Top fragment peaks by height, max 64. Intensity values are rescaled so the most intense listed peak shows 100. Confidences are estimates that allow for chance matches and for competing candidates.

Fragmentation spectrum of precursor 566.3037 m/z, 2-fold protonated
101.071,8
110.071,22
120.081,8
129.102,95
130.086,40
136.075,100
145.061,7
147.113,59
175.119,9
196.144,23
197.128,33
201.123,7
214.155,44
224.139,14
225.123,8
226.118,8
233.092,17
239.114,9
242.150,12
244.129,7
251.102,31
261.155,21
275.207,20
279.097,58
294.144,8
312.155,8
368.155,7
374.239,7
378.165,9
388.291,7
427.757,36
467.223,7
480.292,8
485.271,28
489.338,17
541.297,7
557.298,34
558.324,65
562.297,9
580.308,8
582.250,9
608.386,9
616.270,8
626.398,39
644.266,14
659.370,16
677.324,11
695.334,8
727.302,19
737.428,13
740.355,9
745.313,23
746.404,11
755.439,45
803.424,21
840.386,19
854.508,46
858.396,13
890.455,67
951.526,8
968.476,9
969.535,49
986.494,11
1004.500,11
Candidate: QLSGSTPSLNK
How sure: almost certain
Modified residues: none
Calculated mass: 1130.5932 Da
Precursor mass error: -0.3 ppm
Backbone bonds with an ion: 8 of 10
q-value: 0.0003
Measured neutral mass: 1130.593 Da
Order not shown by the fragments: Q1-L2, P7-S8
Peak identities: 129.10 [y1-H2O] | 890.46 [y9] | 558.32 [y5] | 147.11 [y1] | 214.16 [a2] | 130.09 [y1-NH3] | 557.30 [parent-H2O²⁺] | 803.42 [y8] | 261.16 [y2] | 659.37 [y6] | 224.14 [b2-H2O] | 242.15 [b2] | 746.40 [y7] | 740.36 [b8-H2O] | 225.12 [b2-NH3] | 312.16 [b3-NH3] | 101.07 [a1] | 244.13 [y2-NH3] | 374.24 [y3] | 541.30 [y5-NH3]

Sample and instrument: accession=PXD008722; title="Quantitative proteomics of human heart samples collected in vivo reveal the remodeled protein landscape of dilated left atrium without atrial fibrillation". In terms of species, the sample is from Homo sapiens. Sample conditions: material: right atrium biopsy; clinical group: mitral valve regurgitation; fraction: 3. The peptides come from proteins digested with trypsin. MS2 spectra: HCD, acquired on Q Exactive.